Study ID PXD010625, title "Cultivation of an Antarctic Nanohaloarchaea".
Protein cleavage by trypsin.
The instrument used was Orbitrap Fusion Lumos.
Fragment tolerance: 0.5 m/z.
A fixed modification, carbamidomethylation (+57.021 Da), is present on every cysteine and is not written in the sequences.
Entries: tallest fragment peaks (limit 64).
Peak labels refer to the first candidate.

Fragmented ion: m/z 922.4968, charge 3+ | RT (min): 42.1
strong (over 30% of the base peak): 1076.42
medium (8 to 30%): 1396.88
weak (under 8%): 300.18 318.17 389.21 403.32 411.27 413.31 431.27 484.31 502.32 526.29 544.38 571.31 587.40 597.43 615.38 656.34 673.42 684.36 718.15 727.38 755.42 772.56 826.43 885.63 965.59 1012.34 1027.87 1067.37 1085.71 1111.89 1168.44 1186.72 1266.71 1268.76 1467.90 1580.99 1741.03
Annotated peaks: 318.17 b3+; 431.27 b4+; 597.43 b6-H2O+; 615.38 b6+; 673.42 y6+; 718.15 y20+++; 755.42 y7-NH3+; 772.56 y7+; 885.63 y8+; 1027.87 y19++; 1076.42 y20++; 1085.71 y10+; 1186.72 y11+; 1396.88 y13+; 1467.90 y14+; 1580.99 y15+; 1741.03 y16+
Candidate peptides:
1) TTDILAPPTDCLAPITAELVEAGLRK	0.98
Backbone bonds with an ion: 13 of 25
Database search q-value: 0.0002
Observed mass: 2764.469 Da